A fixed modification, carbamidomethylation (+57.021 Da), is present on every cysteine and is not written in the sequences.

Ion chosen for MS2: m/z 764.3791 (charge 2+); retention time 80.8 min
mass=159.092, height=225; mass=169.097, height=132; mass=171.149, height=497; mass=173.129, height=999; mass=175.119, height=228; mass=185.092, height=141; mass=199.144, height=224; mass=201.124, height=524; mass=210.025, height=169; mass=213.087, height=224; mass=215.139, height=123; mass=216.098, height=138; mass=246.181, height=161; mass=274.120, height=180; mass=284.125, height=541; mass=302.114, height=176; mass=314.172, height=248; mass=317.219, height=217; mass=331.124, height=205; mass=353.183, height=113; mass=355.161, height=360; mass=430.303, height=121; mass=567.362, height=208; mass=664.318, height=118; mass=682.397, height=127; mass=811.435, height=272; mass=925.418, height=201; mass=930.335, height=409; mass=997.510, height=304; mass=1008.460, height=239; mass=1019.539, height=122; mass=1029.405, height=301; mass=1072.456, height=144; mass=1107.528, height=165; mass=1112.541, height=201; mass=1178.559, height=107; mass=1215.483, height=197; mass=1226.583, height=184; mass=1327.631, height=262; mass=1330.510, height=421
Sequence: TISNDWEDHLAVK [99%]
Monoisotopic mass: 1526.7365 Da
Intensity explained: 20%
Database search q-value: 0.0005
Neutral mass: 1526.744 Da
Order not fixed by the main ion series: T1-I2, E7-D8, V12-K13
Explained peaks: 246.181 -> y2 | 317.219 -> y3 | 430.303 -> y4 | 567.362 -> y5 | 811.435 -> y7 | 997.510 -> y8 | 1112.541 -> y9 | 1226.583 -> y10 | 215.139 -> b2 | 159.092 -> imm. W

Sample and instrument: The protein sample was treated with trypsin for digestion. Acquisition instrument: Q Exactive.